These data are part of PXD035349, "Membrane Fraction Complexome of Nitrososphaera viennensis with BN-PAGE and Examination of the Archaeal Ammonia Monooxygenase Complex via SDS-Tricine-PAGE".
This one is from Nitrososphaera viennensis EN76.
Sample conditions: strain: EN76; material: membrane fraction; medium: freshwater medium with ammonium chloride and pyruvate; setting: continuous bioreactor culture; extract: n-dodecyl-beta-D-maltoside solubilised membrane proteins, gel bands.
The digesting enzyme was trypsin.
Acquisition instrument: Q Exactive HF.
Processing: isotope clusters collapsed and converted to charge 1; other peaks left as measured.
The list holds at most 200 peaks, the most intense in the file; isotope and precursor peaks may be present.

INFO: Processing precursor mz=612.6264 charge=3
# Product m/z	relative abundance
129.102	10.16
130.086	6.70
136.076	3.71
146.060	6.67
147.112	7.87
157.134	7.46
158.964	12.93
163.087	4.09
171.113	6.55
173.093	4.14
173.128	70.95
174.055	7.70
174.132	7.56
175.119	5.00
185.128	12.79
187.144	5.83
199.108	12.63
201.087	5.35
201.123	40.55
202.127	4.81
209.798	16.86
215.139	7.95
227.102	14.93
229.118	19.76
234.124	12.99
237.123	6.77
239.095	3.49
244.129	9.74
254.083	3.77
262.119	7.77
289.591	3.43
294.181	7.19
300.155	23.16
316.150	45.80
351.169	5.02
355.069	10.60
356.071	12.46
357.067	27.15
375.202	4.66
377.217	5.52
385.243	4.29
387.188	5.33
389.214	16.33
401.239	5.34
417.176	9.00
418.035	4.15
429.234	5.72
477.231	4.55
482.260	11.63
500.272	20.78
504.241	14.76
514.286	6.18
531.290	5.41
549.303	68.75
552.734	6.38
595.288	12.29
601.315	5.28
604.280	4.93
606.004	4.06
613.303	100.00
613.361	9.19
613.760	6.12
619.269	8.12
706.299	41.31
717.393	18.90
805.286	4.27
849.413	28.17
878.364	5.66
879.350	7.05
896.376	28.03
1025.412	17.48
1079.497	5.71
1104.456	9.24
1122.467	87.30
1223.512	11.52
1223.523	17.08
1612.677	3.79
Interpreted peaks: 147.112 is y1 | 389.214 is y4 | 504.241 is y5 | 619.269 is y6 | 706.299 is y7 | 896.376 is y8 | 1025.412 is y9 | 1122.467 is y10 | 1223.523 is y11 | 201.123 is b2 | 316.150 is b3 | 429.234 is b4 | 500.272 is b5 | 129.102 is y1-H2O | 130.086 is y1-NH3 | 878.364 is y8-H2O | 879.350 is y8-NH3 | 1104.456 is y10-H2O | 552.734 is y10-H2O^2 | 482.260 is b5-H2O | 173.128 is a2 | 401.239 is a4 | 157.134 is internal IA-CO | 171.113 is internal TP-CO | 185.128 is internal IA | 187.144 is internal IT-CO | 199.108 is internal TP | 215.139 is internal IT | 227.102 is internal PE | 229.118 is internal LD | 300.155 is internal DIA | 417.176 is internal PEW(+3.99) | 174.132 is a2 iso1 | 202.127 is b2 iso1
Peptide: SLDIAITPEW(+3.99)SDDGNAK 0.90
Molecular formula: C78H122N20O31
Calculated mass: 1834.8585 Da
Intensity explained: 55%
Source protein: Uncharacterized protein (NVIE_014350, A0A060HQ49)
Neutral mass: 1834.857 Da
Residues the ladder does not order: S1-L2, G14-A16